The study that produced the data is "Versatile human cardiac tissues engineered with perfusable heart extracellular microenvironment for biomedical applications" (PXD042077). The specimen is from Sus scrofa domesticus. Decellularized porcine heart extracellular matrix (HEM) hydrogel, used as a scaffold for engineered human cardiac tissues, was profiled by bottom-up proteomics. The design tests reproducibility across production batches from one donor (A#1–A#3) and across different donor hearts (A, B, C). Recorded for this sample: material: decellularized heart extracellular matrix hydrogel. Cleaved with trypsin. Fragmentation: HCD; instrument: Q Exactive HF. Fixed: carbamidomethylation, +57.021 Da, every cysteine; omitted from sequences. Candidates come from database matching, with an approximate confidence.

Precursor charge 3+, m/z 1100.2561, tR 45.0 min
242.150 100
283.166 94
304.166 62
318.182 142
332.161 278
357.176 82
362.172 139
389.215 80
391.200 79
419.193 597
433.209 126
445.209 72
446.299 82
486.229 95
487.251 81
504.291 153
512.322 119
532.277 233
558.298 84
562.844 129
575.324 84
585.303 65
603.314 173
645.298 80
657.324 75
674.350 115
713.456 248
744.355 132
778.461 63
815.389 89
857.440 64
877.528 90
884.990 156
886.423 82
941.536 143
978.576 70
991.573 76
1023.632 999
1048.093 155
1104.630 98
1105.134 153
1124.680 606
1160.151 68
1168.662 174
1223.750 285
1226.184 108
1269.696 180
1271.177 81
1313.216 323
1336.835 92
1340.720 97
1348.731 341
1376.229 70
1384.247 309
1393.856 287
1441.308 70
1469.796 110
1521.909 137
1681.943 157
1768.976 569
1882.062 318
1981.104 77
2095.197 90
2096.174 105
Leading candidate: DVFGLAASSDQLNVISCQGLVTPGRPGISLVK [99%]
Modified residues: only the fixed ones
Calculated monoisotopic mass: 3297.7391 Da
Backbone bonds with an ion: 21 of 31
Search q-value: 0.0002
Observed mass: 3297.746 Da
Residues the ladder does not order: D1-F3, N13-V14, P23-R25, P26-I28, S29-K32
Peak assignments: 242.15 -> int. QL, 304.17 -> int. VFG, 318.18 -> int. FGL, 357.18 -> int. DQL, 362.17 -> b3, 391.20 -> a4, 419.19 -> b4, 446.30 -> y4, 512.32 -> y10^2, 532.28 -> b5, 562.84 -> y11^2, 575.32 -> a6, 585.30 -> b6-H2O, 603.31 -> b6, 674.35 -> b7, 713.46 -> y7, 884.99 -> y17^2, 941.54 -> y18^2, 1023.63 -> y10, 1048.09 -> y20^2, 1104.63 -> y21^2, 1105.13 -> y21^2 13C, 1124.68 -> y11, 1160.15 -> y22-NH3^2, 1168.66 -> y22^2, 1223.75 -> y12, 1226.18 -> y23^2, 1269.70 -> y24^2, 1313.22 -> y25^2, 1336.84 -> y13, 1348.73 -> y26^2, 1384.25 -> y27^2, 1393.86 -> y14, 1521.91 -> y15, 1681.94 -> y16, 1768.98 -> y17, 1882.06 -> y18